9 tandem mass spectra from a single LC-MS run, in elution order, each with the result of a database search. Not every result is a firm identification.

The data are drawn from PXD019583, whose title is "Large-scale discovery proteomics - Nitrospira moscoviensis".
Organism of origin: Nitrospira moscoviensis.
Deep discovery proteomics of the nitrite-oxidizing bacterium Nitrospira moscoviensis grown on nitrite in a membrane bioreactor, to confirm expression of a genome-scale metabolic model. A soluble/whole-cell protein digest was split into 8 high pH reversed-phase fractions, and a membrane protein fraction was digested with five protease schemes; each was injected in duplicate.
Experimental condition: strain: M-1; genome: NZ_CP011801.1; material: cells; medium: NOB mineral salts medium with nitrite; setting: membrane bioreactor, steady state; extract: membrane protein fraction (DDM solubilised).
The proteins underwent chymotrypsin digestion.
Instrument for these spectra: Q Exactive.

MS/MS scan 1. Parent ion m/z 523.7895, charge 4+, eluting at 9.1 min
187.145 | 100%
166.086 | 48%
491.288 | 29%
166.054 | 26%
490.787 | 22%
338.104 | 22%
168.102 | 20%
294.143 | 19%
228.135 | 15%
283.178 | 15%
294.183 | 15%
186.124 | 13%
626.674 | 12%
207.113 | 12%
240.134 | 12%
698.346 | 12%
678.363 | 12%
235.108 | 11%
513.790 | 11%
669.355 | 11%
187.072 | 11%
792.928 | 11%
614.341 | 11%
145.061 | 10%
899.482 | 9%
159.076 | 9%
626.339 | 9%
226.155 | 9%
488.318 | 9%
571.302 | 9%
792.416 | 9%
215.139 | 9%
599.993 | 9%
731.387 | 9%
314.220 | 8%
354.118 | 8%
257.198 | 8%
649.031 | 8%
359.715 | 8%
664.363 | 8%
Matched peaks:
166.086,y1+
294.183,y2+
626.339,y15+++
215.139,b2+
678.363,b11++
899.482,b15++
599.993,b15+++
359.715,y6-H2O++
669.355,b11-H2O++
187.145,a2+
314.220,internal KGK
626.674,y15+++ isotope
Likeliest peptide: TLQGERRQEKEEKGKKF with an M+1 precursor
Conf.: 0.60
Lower-ranked matches: other 0.40

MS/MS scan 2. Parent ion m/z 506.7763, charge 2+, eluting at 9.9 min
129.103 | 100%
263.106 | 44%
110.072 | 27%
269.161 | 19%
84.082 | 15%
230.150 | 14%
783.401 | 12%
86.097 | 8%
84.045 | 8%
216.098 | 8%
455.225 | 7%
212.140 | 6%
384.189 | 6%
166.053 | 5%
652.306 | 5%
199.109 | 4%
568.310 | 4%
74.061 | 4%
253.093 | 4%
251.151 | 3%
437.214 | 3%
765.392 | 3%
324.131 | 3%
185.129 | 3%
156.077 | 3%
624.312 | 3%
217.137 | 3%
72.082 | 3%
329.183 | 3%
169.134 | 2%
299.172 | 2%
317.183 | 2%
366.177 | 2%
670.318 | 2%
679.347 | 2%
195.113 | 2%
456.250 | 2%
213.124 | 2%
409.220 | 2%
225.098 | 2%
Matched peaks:
269.161,y2+
384.189,y3+
455.225,y4+
568.310,y5+
783.401,y7+
456.250,y8++
230.150,b2+
317.183,b3+
251.151,y2-H2O+
366.177,y3-H2O+
437.214,y4-H2O+
679.347,y6-NH3+
765.392,y7-H2O+
212.140,b2-H2O+
213.124,b2-NH3+
299.172,b3-H2O+
74.061,a1+
324.131,internal ADH
329.183,internal SQI
84.045,imm(Q-NH3)
84.082,imm(K-NH3)
86.097,imm(L/I)
110.072,imm(H)
Likeliest peptide: TKSQIADHL
Conf.: 0.99
Calculated monoisotopic mass: 1011.5349 Da
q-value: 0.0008
Protein's organism: Nitrospira moscoviensis
Specificity: one end was not made by the enzyme
Stretches of unproven order: H8-L9

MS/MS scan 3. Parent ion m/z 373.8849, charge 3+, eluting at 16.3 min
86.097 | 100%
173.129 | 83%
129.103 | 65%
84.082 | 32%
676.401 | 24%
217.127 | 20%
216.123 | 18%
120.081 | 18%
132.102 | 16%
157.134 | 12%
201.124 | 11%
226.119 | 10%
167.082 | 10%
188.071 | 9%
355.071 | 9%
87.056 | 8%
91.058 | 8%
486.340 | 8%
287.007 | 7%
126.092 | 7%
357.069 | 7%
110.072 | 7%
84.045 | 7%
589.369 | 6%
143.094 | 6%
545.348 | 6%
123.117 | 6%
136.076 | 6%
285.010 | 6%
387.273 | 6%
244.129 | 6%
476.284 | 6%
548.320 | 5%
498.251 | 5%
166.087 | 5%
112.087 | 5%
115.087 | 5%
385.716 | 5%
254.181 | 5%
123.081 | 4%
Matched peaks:
132.102,y1+
476.284,y4+
589.369,y5+
676.401,y6+
201.124,b2+
173.129,a2+
244.129,internal DK
84.082,imm(K-NH3)
86.097,imm(L/I)
112.087,imm(R-NH3)
Likeliest peptide: SLDKSLRTSL
Conf.: 0.95
Calculated monoisotopic mass: 1118.6295 Da
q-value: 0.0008
Protein's organism: Nitrospira moscoviensis
Specificity: one end was not made by the enzyme
Stretches of unproven order: S1-L2, D3-K4, R7-S9

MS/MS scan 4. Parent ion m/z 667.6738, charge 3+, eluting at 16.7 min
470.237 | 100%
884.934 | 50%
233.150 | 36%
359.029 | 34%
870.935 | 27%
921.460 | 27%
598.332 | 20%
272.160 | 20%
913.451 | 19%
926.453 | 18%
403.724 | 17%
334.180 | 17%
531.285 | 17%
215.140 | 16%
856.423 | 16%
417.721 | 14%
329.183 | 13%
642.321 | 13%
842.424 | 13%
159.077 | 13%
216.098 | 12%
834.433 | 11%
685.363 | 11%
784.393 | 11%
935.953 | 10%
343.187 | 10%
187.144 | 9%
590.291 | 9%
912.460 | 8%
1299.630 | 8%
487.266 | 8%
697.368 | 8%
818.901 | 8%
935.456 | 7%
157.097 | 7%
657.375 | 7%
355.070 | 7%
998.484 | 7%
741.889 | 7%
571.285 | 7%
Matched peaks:
233.150,y2+
470.237,b4+
598.332,b5+
685.363,b6+
343.187,b6++
998.484,b9+
642.321,b11++
784.393,b15++
856.423,b17++
884.934,b18++
935.456,b19++
215.140,y2-H2O+
272.160,y3-H2O+
329.183,y4-H2O+
1299.630,y14-NH3+
334.180,b6-H2O++
818.901,b16-H2O++
926.453,b19-H2O++
157.097,internal VG
159.077,internal GT
216.098,internal AGS
935.953,b19++ isotope
Likeliest peptide: (+27.99)-RGLDKSPSEERVGAGSGGTL
Conf.: 0.40
Lower-ranked matches: other 0.60

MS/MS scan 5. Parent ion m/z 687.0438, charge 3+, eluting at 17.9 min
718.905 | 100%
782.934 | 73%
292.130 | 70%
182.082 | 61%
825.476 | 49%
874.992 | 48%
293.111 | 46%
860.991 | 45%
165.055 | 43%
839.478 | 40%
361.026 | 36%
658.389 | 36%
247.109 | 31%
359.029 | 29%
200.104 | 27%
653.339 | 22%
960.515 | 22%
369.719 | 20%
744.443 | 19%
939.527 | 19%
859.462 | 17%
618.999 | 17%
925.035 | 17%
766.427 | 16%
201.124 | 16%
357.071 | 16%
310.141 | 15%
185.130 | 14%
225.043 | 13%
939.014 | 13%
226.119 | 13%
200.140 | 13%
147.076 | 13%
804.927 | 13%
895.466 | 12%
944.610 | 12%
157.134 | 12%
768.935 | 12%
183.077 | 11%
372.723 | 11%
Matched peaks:
182.082,y1+
310.141,y2+
201.124,b2+
718.905,b13++
782.934,b14++
839.478,b15++
874.992,b16++
292.130,y2-H2O+
293.111,y2-NH3+
Likeliest peptide: ISKREAVQRVGPDQLAQY with an M+1 precursor
Conf.: 0.90
Calculated monoisotopic mass: 2057.1018 Da
Protein's organism: Nitrospira moscoviensis
Stretches of unproven order: I1-S2, K3-D13

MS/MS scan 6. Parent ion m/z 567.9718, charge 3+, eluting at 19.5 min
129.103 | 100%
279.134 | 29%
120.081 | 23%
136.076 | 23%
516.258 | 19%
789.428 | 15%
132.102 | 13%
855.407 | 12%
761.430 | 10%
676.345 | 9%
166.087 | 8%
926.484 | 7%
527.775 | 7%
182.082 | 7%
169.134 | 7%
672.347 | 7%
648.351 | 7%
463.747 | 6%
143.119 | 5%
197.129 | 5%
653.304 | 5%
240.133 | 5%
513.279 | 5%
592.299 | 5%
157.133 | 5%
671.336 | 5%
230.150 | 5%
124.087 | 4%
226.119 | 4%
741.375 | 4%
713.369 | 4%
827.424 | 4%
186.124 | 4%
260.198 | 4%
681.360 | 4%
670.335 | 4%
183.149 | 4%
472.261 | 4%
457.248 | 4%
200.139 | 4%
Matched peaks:
132.102,y1+
260.198,y2+
648.351,y6+
457.248,y8++
513.279,b5+
676.345,b6+
789.428,b7+
926.484,b8+
463.747,b8++
527.775,b9++
592.299,b10++
671.336,b12++
761.430,a7+
136.076,imm(Y)
Likeliest peptide: (+27.99)-RVTAGYLHQETGTKL
Conf.: 0.75
Lower-ranked matches: other 0.25

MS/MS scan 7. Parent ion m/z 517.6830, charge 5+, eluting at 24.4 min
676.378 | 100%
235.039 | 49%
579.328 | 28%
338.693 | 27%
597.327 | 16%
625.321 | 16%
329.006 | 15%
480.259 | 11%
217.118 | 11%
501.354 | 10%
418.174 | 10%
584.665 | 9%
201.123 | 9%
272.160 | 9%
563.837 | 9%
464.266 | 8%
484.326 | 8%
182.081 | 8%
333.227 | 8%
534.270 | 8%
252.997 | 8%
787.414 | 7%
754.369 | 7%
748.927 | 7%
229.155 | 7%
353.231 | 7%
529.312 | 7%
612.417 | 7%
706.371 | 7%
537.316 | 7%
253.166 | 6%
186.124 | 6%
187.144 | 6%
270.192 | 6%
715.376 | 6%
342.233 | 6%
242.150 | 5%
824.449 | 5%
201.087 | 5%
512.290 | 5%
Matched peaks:
480.259,y4+
579.328,y5+
676.378,y6+
338.693,y6++
715.376,y13++
270.192,b2+
484.326,b4+
612.417,b5+
342.233,b6++
464.266,b8++
787.414,y7-H2O+
706.371,y13-H2O++
253.166,b2-NH3+
333.227,b6-H2O++
512.290,b10-H2O++
201.087,internal AE
242.150,internal IGA
353.231,internal PVR
Likeliest peptide: IRITKAEDGGIGARGPWEPVRTGF with an M+1 precursor
Conf.: 0.90
Calculated monoisotopic mass: 2582.3718 Da
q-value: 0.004
Stretches of unproven order: I1-R2, I3-T4, E7-D8, G9-I11, G12-E18, R21-F24

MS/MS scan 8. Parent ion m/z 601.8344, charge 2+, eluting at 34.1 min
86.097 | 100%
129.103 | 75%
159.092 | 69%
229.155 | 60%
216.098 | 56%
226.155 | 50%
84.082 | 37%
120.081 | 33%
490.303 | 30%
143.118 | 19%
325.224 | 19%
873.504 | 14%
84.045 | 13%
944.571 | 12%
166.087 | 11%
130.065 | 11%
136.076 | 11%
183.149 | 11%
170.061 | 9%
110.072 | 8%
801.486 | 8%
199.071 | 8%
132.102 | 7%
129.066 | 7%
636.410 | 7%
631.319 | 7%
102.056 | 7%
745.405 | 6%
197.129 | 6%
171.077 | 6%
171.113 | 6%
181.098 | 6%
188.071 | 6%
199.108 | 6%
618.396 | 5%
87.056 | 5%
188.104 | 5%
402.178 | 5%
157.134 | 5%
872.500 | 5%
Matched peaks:
166.087,y1+
490.303,y4+
801.486,y7+
216.098,b2+
402.178,b3+
199.071,b2-NH3+
188.104,a2+
171.113,internal PT-CO
181.098,internal PT-H2O
199.108,internal PT
226.155,internal PK
325.224,internal PKV
636.410,internal PTLPKV
84.082,imm(K-NH3)
86.097,imm(L/I)
87.056,imm(N)
120.081,imm(F)
159.092,imm(W)
Likeliest peptide: TNWPTLPKVF
Conf.: 0.65
Lower-ranked matches: other 0.35

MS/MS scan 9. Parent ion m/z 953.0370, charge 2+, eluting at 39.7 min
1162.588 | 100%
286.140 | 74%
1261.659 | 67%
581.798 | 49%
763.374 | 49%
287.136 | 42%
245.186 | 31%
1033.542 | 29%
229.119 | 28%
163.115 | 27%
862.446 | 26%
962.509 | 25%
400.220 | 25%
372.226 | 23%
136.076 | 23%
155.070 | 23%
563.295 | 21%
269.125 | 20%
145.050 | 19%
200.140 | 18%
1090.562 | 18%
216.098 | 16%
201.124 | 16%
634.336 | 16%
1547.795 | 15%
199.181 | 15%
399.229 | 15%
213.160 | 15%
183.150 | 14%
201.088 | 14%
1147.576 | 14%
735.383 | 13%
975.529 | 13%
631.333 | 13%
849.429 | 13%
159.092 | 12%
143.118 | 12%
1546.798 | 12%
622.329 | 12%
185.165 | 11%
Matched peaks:
245.186,y2+
287.136,b3+
400.220,b4+
735.383,b7+
849.429,b8+
962.509,b9+
1033.542,b10+
1162.588,b11+
581.798,b11++
1261.659,b12+
631.333,b12++
1546.798,b15+
269.125,b3-H2O+
622.329,b12-H2O++
372.226,a4+
185.165,internal VI-CO
201.088,internal AE
201.124,internal EV-CO
213.160,internal VI
216.098,internal TN
229.119,internal EV
286.140,internal IDG
563.295,internal PTHNL
634.336,internal PTHNLA
1547.795,b15+ isotope
Likeliest peptide: ATNIPTHNLAEVIDGLLL with an M+1 precursor
Conf.: 0.98
Calculated monoisotopic mass: 1903.0415 Da
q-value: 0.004
Protein's organism: Nitrospira moscoviensis
Stretches of unproven order: A1-N3, P5-H7, I13-G15